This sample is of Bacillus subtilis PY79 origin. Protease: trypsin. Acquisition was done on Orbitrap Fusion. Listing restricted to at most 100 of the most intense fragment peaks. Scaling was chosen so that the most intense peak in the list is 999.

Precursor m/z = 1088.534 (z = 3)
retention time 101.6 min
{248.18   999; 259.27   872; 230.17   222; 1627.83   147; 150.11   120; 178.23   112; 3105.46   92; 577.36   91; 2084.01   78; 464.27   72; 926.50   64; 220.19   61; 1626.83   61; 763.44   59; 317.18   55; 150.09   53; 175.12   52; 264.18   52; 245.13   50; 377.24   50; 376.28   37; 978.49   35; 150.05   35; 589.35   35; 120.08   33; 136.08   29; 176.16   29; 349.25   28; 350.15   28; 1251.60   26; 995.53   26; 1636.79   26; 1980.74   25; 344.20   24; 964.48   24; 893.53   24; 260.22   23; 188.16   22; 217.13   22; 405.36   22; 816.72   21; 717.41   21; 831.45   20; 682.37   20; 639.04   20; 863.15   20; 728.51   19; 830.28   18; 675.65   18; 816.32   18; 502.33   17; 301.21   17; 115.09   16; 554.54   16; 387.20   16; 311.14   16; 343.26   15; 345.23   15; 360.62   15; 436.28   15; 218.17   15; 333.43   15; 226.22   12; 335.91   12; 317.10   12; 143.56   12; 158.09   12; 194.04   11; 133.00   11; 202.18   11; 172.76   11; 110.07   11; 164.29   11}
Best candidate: [+229.1629]-FSLWYFRPQ[+0.9840]GDC[+57.0215]PAQWYNQPFVAR
How sure: 0.50
Other possibilities: [+229.1629]-FSLWYFRPQGDC[+57.0215]PAQWYNQPFVAR at M+1 0.40
Organism: Bacillus subtilis
Precursor neutral mass: 3262.580 Da
Peak identities (best match): 175.12 = y1, 345.23 = y3, 589.35 = y5, 717.41 = y6, 831.45 = y7, 1636.79 = y13, 377.24 = b1, 464.27 = b2, 577.36 = b3, 763.44 = b4, 926.50 = b5, 1627.83 = b11, 978.49 = b14²⁺, 2084.01 = b15, 158.09 = y1-NH3, 349.25 = a1, 436.28 = a2, 120.08 = immonium F, 136.08 = immonium Y, 230.17 = cleaved tag